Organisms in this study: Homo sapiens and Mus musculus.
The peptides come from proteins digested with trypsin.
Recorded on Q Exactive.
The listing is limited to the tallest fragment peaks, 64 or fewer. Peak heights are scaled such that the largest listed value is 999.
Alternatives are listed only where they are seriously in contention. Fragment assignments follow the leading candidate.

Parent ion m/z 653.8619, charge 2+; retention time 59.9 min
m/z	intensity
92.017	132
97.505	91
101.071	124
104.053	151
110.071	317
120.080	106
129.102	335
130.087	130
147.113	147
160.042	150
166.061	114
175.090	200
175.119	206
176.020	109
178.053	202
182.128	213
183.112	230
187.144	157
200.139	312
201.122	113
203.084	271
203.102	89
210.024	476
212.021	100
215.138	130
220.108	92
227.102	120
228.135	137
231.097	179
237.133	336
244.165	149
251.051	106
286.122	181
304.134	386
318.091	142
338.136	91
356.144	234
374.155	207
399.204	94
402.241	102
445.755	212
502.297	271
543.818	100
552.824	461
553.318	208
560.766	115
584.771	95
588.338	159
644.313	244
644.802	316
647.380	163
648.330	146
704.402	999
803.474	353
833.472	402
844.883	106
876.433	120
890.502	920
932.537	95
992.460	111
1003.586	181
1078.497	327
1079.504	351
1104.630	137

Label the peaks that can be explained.
Imm-M at 104.053, a2+ at 175.090, y1+ at 175.119, int. LS-H2O at 183.112, int. TL-CO at 187.144, int. LS at 201.122, b2+ at 203.084, int. TL at 215.138, b3-H2O+ at 286.122, b3+ at 304.134, b4-H2O+ at 399.204, y8++ at 402.241, y9++ at 445.755, y10++ at 502.297, y11-H2O++ at 543.818, y11++ at 552.824, y12++ at 588.338, y6+ at 647.380, y7+ at 704.402, y8+ at 803.474, y9+ at 890.502, y10+ at 1003.586, y11+ at 1104.630

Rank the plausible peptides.
MATLSVGGKTVSR, 99%

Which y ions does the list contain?
y1, y6, y7, y8, y9, y10, y11 and y12.